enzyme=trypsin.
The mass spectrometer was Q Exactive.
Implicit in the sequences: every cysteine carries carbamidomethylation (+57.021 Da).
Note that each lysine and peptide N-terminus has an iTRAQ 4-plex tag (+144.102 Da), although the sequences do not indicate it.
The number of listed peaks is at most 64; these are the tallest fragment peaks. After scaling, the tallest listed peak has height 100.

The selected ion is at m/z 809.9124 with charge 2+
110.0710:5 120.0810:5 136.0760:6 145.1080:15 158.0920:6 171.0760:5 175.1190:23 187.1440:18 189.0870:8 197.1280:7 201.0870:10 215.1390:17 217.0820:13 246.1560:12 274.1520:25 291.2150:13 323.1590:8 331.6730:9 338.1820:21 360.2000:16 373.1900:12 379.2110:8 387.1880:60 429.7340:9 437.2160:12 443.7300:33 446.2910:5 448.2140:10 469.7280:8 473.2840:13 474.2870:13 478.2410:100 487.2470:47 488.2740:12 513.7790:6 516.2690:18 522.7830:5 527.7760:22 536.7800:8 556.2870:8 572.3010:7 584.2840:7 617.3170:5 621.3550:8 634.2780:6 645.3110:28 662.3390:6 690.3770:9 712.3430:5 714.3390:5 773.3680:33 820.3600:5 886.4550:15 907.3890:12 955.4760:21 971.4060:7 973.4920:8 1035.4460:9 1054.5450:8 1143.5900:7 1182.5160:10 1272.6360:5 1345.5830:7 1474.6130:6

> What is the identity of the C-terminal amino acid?
N = asparagine.

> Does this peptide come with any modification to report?
No modification to report.

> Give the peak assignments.
478.2410,b7-H2O++
387.1880,internal-SVAE
487.2470,b7++
773.3680,b5+
443.7300,b6++
645.3110,b4+
527.7760,b8-H2O++
955.4760,b7-H2O+
187.1440,internal-IT-CO
516.2690,b3+
215.1390,internal-IT
886.4550,b6+
145.1080,whole tag
217.0820,y2-NH3+
488.2740,a3+
201.0870,internal-AE
1054.5450,b8-H2O+
379.2110,b2+
536.7800,b8++
973.4920,b7+
572.3010,b9++
1143.5900,b9+
197.1280,internal-IT-H2O
136.0760,immonium Y
617.3170,a4+
1272.6360,b10+
110.0710,immonium H

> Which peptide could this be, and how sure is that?
AYHEQLSVAEITN
Match confidence: firm, 99%
Next best: none found

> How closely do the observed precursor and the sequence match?
The calculated value is m/z 809.9133, and the resulting error is -1.1 ppm.

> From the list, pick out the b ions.
b2, b3, b4, b5, b6, b7, b8, b9 and b10.

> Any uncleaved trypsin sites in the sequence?
No missed sites.